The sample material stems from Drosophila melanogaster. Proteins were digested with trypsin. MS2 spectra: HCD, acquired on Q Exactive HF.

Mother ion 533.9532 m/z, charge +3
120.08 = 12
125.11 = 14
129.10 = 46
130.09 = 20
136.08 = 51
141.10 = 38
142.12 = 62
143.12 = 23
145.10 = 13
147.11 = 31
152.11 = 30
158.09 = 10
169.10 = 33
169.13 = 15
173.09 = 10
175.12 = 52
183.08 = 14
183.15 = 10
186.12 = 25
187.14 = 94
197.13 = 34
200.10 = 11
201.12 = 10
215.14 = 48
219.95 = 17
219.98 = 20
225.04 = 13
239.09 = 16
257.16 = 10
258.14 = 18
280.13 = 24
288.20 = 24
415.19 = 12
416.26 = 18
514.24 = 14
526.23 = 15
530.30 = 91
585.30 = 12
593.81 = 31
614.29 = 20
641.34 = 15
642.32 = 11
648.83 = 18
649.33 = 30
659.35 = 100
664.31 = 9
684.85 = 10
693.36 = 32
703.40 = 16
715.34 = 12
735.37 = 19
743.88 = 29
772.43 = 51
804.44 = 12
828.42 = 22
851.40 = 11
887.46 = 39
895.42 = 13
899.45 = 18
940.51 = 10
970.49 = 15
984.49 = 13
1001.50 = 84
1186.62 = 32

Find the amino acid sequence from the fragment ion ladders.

The 3+ precursor at m/z 533.9532 corresponds to a neutral mass of 1598.838 Da.

y series read C-terminus first; origin at water plus a proton (19.018):
y1 175.12: +156.10 = R
y2 288.20: +113.08 = L/I
y3 416.26: +128.06 = Q
y4 530.30: +114.04 = N
y5 659.35: +129.05 = E
y6 772.43: +113.08 = L/I
y7 887.46: +115.03 = D
y8 1001.50: +114.04 = N
y9 1186.62: +185.12 = K(+57.02)
Remainder from the last y ion to MH+: 413.23 = a gap that this step does not resolve

Stepping through the b ions from the N-terminus, beginning from a proton (1.007):
b2 215.14: +214.13 = a gap (could be L/I + T, in either order)
b? 828.42: +613.28 = a gap that this step does not resolve

From b 215.14, y 1186.62 and the neutral mass: 199.09 = a gap (could be A + Q, in either order)

These steps get as far as <214.13><199.09>K[Carbamidomethyl]NDLENQLR, leaving the gaps open. L = Leu or Ile.

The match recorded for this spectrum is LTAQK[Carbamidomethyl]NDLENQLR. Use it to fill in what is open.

214.13 = LT (calculated 214.132)
199.09 = AQ (calculated 199.096)
Peptide mass: 1598.838 Da (calculated).

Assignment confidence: 90%
Identified fragments: 175.12 is y1, 288.20 is y2, 416.26 is y3, 530.30 is y4, 659.35 is y5, 772.43 is y6, 887.46 is y7, 1001.50 is y8, 1186.62 is y9, 593.81 is y9^2, 693.36 is y11^2, 743.88 is y12^2, 215.14 is b2, 828.42 is b7, 158.09 is y1-17, 641.34 is y5-18, 642.32 is y5-17, 585.30 is y9-17^2, 648.83 is y10-18^2, 649.33 is y10-17^2, 684.85 is y11-17^2, 735.37 is y12-17^2, 197.13 is b2-18, 187.14 is a2, 145.10 is int(TA-28), 173.09 is int(TA), 200.10 is int(AQ), 415.19 is int(K[Carbamidomethyl]ND)